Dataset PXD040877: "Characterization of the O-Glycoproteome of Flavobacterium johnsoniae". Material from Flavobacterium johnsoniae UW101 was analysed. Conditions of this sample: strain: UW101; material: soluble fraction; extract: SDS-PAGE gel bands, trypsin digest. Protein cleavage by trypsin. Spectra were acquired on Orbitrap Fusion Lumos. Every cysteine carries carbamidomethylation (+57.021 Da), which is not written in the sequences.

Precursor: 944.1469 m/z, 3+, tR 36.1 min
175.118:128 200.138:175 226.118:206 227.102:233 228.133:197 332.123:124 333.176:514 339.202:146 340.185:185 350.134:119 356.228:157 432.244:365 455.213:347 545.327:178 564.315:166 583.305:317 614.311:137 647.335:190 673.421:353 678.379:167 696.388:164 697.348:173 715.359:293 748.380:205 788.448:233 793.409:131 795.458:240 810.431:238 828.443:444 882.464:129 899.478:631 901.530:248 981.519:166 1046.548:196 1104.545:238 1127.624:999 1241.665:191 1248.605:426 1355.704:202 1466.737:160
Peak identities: 200.138 -> int(NI-CO), 226.118 -> b2-NH3+, 227.102 -> int(PE), 228.133 -> int(NI), 332.123 -> int(FSD-H2O), 333.176 -> y3+, 339.202 -> b3-NH3+, 340.185 -> int(PEL), 350.134 -> int(FSD), 356.228 -> b3+, 432.244 -> y4+, 455.213 -> int(PELD), 545.327 -> y5+, 564.315 -> y10++, 583.305 -> int(PELDK), 614.311 -> b5+, 673.421 -> y6+, 696.388 -> int(PELDKI), 697.348 -> b6-H2O+, 715.359 -> b6+, 788.448 -> y7+, 810.431 -> b7-H2O+, 828.443 -> b7+, 899.478 -> b8+, 901.530 -> y8+, 1046.548 -> b9+, 1127.624 -> y10+, 1241.665 -> y11+, 1248.605 -> b11+, 1355.704 -> y12+, 1466.737 -> y13-NH3+
Call: KNIEETIAFSDVQNNPELDKIVGEK
Confidence in the match: 99%
Modified residues: none; Formula: C123H200N32O44; Calculated mass: 2829.4396 Da; Mass error: -7.3 ppm; Cleavages seen: 16 of 24; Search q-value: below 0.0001; Measured neutral mass: 2829.419 Da